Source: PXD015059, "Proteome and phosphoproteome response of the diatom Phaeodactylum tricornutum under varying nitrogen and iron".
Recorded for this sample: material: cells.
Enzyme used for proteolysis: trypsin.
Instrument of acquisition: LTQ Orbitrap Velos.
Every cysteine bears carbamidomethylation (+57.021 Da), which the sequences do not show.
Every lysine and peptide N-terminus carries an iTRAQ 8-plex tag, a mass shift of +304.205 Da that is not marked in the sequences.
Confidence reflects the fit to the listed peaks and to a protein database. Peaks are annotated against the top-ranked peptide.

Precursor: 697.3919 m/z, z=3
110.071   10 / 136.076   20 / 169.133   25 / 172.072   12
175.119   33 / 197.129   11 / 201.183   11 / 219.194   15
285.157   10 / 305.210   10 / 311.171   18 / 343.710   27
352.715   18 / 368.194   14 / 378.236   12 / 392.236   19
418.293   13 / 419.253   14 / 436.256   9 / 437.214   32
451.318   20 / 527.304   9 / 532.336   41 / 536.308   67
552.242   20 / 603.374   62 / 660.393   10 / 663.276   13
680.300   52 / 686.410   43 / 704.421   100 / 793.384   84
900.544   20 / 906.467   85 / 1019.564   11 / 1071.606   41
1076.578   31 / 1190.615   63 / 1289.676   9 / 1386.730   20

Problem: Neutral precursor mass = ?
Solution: 2089.154 Da = 3 × (m/z − 1.00728).

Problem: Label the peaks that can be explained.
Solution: {"175.119": "y1 +R", "437.214": "y3 +FD", "552.242": "y4 +D", "680.300": "y5 +Q", "793.384": "y6 +I", "906.467": "y7 +L", "1019.564": "y8 +L", "1076.578": "y9 +G", "1190.615": "y10 +N", "1289.676": "y11 +V", "1386.730": "y12 +P", "419.253": "b2 +GG", "532.336": "b3 +L", "603.374": "b4 +A", "704.421": "b5 +T", "900.544": "b7 +PV", "1071.606": "b9 +NG", "663.276": "y5-NH3", "686.410": "b5-H2O", "169.133": "internal PV-CO", "172.072": "internal NG", "197.129": "internal PV", "285.157": "internal NGL", "311.171": "internal PVN", "368.194": "internal PVNG", "305.210": "whole tag"}

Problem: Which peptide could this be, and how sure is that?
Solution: GGLATPVNGLLIQDFDR (99%)